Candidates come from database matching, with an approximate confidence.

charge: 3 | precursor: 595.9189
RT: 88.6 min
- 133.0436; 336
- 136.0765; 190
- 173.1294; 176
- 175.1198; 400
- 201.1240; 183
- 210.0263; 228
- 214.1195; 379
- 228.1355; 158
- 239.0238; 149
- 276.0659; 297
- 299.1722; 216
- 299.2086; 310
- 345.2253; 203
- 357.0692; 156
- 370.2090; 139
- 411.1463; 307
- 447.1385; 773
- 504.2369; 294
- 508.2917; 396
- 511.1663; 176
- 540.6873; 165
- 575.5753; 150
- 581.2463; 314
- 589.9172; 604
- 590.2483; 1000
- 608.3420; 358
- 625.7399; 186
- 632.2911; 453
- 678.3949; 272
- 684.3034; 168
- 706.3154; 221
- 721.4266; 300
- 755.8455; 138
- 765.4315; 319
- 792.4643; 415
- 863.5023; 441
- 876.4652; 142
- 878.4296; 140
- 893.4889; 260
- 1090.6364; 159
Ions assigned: 175.12 = y1 +R, 345.23 = y3 +GI, 508.29 = y4 +Y, 678.39 = y6 +GL, 765.43 = y7 +S, 893.49 = y8 +Q, 706.32 = y12++, 755.85 = y13++ +V, 504.24 = y13+++, 276.07 = b2 +C(+57.02)D, 876.47 = y8-NH3, 133.04 = a1, 589.92 = prec-H2O+++, 590.25 = prec-NH3+++, 136.08 = imm Y
Peptide: C(+57.02)DVYTTDQSGLYGIR with a calcium ion in place of two protons (+37.947 Da) (unlocalised)
Confidence in the match: 90%

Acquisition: The protease used was trypsin. MS/MS acquired on Q Exactive.